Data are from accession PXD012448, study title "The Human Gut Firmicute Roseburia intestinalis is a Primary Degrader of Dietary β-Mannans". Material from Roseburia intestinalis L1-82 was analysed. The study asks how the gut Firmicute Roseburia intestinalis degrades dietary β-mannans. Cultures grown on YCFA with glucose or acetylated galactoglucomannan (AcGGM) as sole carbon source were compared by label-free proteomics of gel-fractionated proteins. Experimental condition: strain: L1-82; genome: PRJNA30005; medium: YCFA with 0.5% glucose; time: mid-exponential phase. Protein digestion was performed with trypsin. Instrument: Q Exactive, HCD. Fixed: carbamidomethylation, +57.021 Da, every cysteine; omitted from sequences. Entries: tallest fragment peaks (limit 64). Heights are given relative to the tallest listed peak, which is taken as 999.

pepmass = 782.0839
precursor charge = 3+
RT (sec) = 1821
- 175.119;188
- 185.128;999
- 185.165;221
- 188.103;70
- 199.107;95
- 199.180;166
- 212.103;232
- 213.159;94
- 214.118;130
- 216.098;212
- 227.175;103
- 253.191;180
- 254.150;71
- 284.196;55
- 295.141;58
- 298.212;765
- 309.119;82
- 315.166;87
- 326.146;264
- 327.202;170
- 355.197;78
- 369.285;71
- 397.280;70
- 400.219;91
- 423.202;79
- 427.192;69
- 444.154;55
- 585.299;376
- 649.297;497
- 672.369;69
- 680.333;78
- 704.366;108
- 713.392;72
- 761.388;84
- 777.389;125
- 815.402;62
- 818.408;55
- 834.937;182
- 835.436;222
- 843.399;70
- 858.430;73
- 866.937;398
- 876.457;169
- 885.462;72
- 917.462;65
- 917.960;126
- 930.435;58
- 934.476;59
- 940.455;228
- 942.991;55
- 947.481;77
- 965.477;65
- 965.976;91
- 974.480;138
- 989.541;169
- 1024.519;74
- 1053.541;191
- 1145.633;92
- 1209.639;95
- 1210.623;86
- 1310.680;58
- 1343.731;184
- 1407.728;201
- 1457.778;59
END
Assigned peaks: 175.119 is y1 +R, 423.202 is y3 +TM(+15.99), 212.103 is y3 2+, 649.297 is y5 +PE, 777.389 is y6 +K, 940.455 is y7 +Y, 1053.541 is y8 +I, 1209.639 is y10 +GV, 1310.680 is y11 +T, 1407.728 is y12 +P, 704.366 is y12 2+, 761.388 is y13 2+ +N, 818.408 is y14 2+ +N, 866.937 is y15 2+ +P, 917.462 is y16 2+ +T, 974.480 is y17 2+ +N, 185.128 is b2 +AL, 298.212 is b3 +I, 397.280 is b4 +V, 585.299 is y5-CH4SO, 713.392 is y6-CH4SO, 876.457 is y7-CH4SO, 989.541 is y8-CH4SO, 1145.633 is y10-CH4SO, 1343.731 is y12-CH4SO, 672.369 is y12-CH4SO 2+, 1457.778 is y13-CH4SO, 834.937 is y15-CH4SO 2+, 858.430 is y15-NH3 2+, 885.462 is y16-CH4SO 2+, 965.477 is y17-H2O 2+, 965.976 is y17-NH3 2+, 369.285 is a4, 185.165 is internal IV-CO, 188.103 is internal NT-CO, 199.107 is internal TP, 199.180 is internal LI-CO, 213.159 is internal IV, 214.118 is internal VN, 216.098 is internal NT, 227.175 is internal LI, 315.166 is internal VNT, 326.146 is internal PNN, 327.202 is internal IVN, 355.197 is internal KPE, 427.192 is internal NTPN, 835.436 is y15-CH4SO 2+ isotope, 917.960 is y16 2+ isotope
Leading candidate: ALIVNTPNNPTGVIYKPETM(+15.99)R - 99%
PTMs: oxidation on M20
Molecular formula: C103H170N28O32S
Calculated mass: 2343.2257 Da
Share of listed intensity explained: 87%
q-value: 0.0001
Protein: Aminotransferase (aspC_2, C7G5F8)